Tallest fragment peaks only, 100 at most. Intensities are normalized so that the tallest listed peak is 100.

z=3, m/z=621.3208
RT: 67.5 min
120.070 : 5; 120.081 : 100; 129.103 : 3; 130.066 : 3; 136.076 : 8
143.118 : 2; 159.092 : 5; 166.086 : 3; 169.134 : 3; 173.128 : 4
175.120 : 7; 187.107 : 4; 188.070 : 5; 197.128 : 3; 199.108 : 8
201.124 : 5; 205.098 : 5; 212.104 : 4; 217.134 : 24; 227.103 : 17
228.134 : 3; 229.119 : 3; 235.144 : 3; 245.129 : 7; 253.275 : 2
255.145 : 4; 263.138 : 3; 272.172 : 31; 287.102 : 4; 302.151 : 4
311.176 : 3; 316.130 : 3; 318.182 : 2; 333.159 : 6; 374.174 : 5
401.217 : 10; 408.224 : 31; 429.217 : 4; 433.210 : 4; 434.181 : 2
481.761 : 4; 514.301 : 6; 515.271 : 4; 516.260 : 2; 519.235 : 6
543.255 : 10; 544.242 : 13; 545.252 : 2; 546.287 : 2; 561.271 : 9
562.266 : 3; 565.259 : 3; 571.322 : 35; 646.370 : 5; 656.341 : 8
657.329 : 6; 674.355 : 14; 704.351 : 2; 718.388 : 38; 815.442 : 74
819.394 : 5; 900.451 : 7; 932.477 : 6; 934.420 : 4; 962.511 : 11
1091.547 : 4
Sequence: QGFIDLPEFPFGLEPR
Chance of being right: 99%
Runners-up: none
Mods: none; Formula: C89H128N20O24; Calculated monoisotopic mass: 1860.9410 Da; Error: -0.2 ppm; Bonds covered: 12 of 15; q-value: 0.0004; Order not fixed by the main ion series: Q1-F3, I4-D5
Fragment matches: 120.081 F immonium, 175.120 y1, 199.108 int. PE-CO, 201.124 int. ID-CO, 205.098 int. GF, 217.134 int. FP-CO, 227.103 int. PE, 229.119 int. ID, 245.129 int. FP, 255.145 y2-NH3, 272.172 y2, 302.151 int. PFG, 316.130 b3-NH3, 318.182 int. GFI, 333.159 b3, 374.174 int. PEF, 401.217 y3, 408.224 y7++, 429.217 b4-NH3, 433.210 int. GFID, 481.761 y8++, 514.301 y4, 543.255 b5-H2O, 544.242 b5-NH3, 546.287 y9++, 561.271 b5, 571.322 y5, 656.341 b6-H2O, 657.329 b6-NH3, 674.355 b6, 718.388 y6, 815.442 y7, 900.451 b8, 962.511 y8, 1091.547 y9

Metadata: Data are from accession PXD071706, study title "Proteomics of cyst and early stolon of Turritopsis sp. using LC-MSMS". Recorded for this sample: organism: Turritopsis sp; material: early stolon; treatment: mechanical injury. Cleaved with trypsin. Instrument used: LTQ Orbitrap. Fragmentation used: HCD.